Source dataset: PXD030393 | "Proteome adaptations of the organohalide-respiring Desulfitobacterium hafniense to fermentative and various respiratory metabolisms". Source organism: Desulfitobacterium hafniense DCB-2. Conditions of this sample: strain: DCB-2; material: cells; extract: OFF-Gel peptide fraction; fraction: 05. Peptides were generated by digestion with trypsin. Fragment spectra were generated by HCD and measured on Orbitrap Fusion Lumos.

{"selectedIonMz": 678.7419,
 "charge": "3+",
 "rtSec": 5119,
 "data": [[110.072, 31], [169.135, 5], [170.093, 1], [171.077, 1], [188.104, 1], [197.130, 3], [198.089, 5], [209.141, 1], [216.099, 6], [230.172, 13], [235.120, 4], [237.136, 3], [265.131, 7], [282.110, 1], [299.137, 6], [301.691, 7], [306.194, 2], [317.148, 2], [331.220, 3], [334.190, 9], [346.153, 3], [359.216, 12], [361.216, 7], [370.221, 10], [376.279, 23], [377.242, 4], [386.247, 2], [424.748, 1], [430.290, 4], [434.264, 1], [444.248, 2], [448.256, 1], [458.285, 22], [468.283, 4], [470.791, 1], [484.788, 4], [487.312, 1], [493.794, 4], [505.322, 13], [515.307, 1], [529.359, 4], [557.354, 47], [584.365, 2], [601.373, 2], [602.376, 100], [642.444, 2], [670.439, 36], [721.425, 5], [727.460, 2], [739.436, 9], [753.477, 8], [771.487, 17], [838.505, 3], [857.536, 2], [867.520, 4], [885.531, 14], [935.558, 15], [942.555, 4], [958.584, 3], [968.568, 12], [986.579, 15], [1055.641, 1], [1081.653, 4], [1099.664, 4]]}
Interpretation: [TMT6plex]-EVVITNTIPVHPEK[TMT6plex] (very strong, 99%)
Mods: a TMT 6/10/11-plex tag on the N-terminus and a TMT 6/10/11-plex tag on K14
Chemical formula: C87[13C]8H158N20[15N]2O26
Theoretical neutral mass: 2033.1927 Da
Error: +5.5 ppm
Explained intensity: 91%
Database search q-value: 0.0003
Protein: Ribose-phosphate pyrophosphokinase (prs, B8FY56)
Protein's organism: Desulfitobacterium hafniense
Precursor neutral mass: 2033.204 Da
Order not fixed by the main ion series: none
Annotation: 110.072 [imm(H)], 169.135 [internal PV-28], 188.104 [internal TN-28], 197.130 [internal PV], 198.089 [internal TN-18], 209.141 [internal VH-28], 216.099 [internal TN], 230.172 [tag ion], 235.120 [internal HP], 237.136 [internal VH], 299.137 [internal TNT-18], 301.691 [y3(2+)], 317.148 [internal TNT], 331.220 [a1], 334.190 [internal PVH], 359.216 [b1], 361.216 [y4-18(2+)], 370.221 [y4(2+)], 376.279 [y1], 430.290 [a2], 458.285 [b2], 468.283 [y6(2+)], 487.312 [y2-18], 505.322 [y2], 529.359 [a3], 557.354 [b3], 584.365 [y3-18], 602.376 [y3], 642.444 [a4], 670.439 [b4], 721.425 [y4-18], 739.436 [y4], 753.477 [b5-18], 771.487 [b5], 838.505 [y5], 857.536 [a6], 867.520 [b6-18], 885.531 [b6], 935.558 [y6], 958.584 [a7], 968.568 [b7-18], 986.579 [b7], 1081.653 [b8-18], 1099.664 [b8]